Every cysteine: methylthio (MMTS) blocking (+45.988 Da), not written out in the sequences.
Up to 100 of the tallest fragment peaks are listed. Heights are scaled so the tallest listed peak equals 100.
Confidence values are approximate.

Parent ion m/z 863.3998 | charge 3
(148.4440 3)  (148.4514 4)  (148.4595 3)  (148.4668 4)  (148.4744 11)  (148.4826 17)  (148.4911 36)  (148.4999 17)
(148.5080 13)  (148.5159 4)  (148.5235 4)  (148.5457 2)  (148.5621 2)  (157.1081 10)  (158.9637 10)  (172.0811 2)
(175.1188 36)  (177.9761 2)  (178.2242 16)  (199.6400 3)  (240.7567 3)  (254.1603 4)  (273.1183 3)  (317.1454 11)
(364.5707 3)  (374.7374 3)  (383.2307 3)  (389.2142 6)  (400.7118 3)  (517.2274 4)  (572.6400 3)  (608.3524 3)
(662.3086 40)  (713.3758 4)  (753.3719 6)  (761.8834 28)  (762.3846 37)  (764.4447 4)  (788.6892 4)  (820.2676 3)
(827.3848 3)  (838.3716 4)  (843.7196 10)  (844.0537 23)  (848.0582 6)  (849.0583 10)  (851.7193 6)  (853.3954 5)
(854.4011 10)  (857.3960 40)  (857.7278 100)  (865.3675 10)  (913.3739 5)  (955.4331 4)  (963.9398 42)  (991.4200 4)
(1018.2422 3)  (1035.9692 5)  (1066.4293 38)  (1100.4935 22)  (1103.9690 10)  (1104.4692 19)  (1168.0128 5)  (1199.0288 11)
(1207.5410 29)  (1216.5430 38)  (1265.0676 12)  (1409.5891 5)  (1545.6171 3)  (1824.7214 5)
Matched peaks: {"175.12": "y1 +R", "389.21": "y3 +VD", "662.31": "y6 +SGE", "1066.43": "y10", "1824.72": "y18", "1103.97": "y21²⁺ +PER", "1168.01": "y22²⁺ +K", "1216.54": "y23²⁺ +P", "254.16": "b2 +RP", "608.35": "b5 +KPE", "764.44": "b6 +R", "761.88": "b14²⁺", "963.94": "b18²⁺", "1035.97": "b20²⁺ +SG", "1100.49": "b21²⁺ +E", "1207.54": "b23²⁺ +VD", "157.11": "y1-H2O", "273.12": "y2-NH3", "753.37": "b14-NH3²⁺", "854.40": "b16-NH3²⁺", "955.43": "b18-NH3²⁺", "1199.03": "b23-NH3²⁺", "857.40": "precursor-H2O³⁺", "857.73": "precursor-NH3³⁺", "762.38": "b14²⁺+i", "1104.47": "y21²⁺+i"}
Suggested sequence: RPKPERPPSTSSSDSDSDSGEVDR
Assignment confidence: 90%
PTMs: none; Calculated monoisotopic mass: 2587.1746 Da; Error: +1.1 ppm; Matched intensity: 64%; Backbone bonds with an ion: 10 of 23; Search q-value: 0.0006; Taxon: Mus musculus; Neutral mass: 2587.178 Da

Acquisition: The sample comes from Mus musculus. The study asks how Fgf/Erk signalling inhibition in mouse trophoblast stem cells turns the repressor Erf into a partner of the NCoR1/2 co-repressor complex to drive differentiation. Flag-tagged Erf or Tbl1x was pulled down from nuclear extracts of PD0325901-treated cells and interactors were identified by mass spectrometry. These two runs are Tbl1x-3xFlag pull-downs after PD treatment. Recorded for this sample: strain: TSGFP trophoblast stem cell line; material: trophoblast stem cells; genotype: Tbl1x-3xFlag overexpression; treatment: PD0325901; dose: 3 µM; extract: anti-FLAG co-immunoprecipitation of nuclear extract, on-bead digest; method: Orbitrap Fusion Lumos. Digestion enzyme: trypsin. Fragmentation by HCD.